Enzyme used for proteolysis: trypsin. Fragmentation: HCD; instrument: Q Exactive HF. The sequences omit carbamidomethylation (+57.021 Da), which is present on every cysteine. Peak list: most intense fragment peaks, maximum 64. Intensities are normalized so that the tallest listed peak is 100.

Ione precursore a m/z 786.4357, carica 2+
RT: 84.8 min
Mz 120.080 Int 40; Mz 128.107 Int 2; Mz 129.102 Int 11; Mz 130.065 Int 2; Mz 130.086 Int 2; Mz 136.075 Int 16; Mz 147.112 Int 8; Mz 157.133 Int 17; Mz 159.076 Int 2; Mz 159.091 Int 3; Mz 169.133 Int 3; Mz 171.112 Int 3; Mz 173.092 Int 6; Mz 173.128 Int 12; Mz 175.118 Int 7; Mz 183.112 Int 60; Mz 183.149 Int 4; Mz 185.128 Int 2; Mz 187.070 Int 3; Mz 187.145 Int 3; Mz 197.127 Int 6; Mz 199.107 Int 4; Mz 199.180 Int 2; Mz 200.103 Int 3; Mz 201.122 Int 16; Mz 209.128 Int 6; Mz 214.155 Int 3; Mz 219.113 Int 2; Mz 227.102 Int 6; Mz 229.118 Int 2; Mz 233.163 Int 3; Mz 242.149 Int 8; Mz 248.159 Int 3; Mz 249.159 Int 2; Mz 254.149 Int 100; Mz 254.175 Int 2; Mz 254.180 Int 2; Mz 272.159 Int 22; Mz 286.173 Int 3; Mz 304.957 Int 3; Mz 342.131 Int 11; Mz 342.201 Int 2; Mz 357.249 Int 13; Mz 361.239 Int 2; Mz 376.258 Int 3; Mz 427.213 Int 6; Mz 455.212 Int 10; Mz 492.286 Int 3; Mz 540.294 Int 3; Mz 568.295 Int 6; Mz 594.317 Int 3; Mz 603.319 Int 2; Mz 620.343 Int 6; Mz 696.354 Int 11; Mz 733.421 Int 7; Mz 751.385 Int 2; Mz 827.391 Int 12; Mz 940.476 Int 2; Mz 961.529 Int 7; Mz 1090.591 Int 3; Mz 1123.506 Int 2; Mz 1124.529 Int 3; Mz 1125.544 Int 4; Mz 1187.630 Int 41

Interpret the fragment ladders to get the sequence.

Since the precursor at m/z 786.4357 has charge 2+, its neutral mass is 1570.857 Da.

y series | from C-terminus | start H2O + H+ (19.018):
y1 147.112: +128.094 = K
y2 248.159: +101.047 = T
y3 361.239: +113.080 = L/I
y4 492.286: +131.047 = M
y5 620.343: +128.057 = Q
y6 733.421: +113.078 = L/I
y8 961.529: +228.108 = maybe D + L/I, or E + V, or M + P; order not shown
y9 1090.591: +129.062 = E
y10 1187.630: +97.039 = P
Remaining mass between the last y ion and MH+: 384.23 = residues not identified by this step

Starting from a proton (1.007), the b series reads from the N-terminus:
b2 201.122: +200.115 = maybe L/I + S, or T + V; order not shown
b3 272.159: +71.037 = A

Joining the ladders at b 272.159 and y 1187.630: 113.08 = L/I

That gives [gap 200.115]ALPE[gap 228.108]LQMLTK; these steps do not settle the rest. I and L are not distinguished.

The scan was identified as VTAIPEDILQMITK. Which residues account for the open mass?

The gap of 200.115 is VT, calculated 200.116.
The gap of 228.108 is DI, calculated 228.111.
Its calculated mass is 1570.864 Da, and the precursor gives 1570.857.

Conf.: confident, 99%
Ions assigned: 129.102 is y1-H2O, 130.086 is y1-NH3, 147.112 is y1, 157.133 is AI-CO internal, 173.092 is TA internal, 173.128 is a2, 183.112 is b2-H2O, 185.128 is AI internal, 199.107 is PE-CO internal, 201.122 is b2, 214.155 is LQ-CO internal, 227.102 is PE internal, 229.118 is DI internal, 242.149 is LQ internal, 248.159 is y2, 254.149 is b3-H2O, 272.159 is b3, 286.173 is TAI internal, 342.131 is PED internal, 342.201 is DIL internal, 361.239 is y3, 455.212 is IPED internal, 492.286 is y4, 568.295 is PEDIL internal, 594.317 is y10++, 603.319 is y5-NH3, 620.343 is y5, 696.354 is PEDILQ internal, 733.421 is y6, 961.529 is y8, 1090.591 is y9, 1187.630 is y10